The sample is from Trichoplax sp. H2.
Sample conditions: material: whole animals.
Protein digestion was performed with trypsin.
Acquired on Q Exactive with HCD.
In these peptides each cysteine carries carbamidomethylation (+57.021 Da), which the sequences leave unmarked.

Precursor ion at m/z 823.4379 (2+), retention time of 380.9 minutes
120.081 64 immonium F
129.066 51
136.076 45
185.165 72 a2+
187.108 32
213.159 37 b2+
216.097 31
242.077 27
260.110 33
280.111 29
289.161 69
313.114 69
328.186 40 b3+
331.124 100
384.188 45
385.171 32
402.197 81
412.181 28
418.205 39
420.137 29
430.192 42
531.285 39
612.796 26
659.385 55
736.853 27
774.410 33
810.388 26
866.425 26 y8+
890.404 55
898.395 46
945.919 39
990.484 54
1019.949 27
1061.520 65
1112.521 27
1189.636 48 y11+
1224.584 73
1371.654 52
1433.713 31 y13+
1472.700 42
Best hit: IVDEPLLDSAIDFAK
Confidence: strong, 90%
Could also be: none found
Molecular formula: C75H120N16O25 | Precursor error: +0.1 ppm | Bond coverage: 4 of 14 | Observed mass: 1644.861 Da | Stretches of unproven order: I1-V2, P5-L7, D8-K15
Another precursor seems to contribute: AGSDVMQCFTFYASEDKLENR, charge 3, m/z 823.37; its peaks: b2+ 129.066, b3+ 216.097, y2+ 289.161, b4+ 331.124, y3+ 418.205, b5+ 430.192, y4+ 531.285, y5+ 659.385, y6+ 774.410, y8+ 990.484, y9+ 1061.520, y10+ 1224.584, y11+ 1371.654, y12+ 1472.700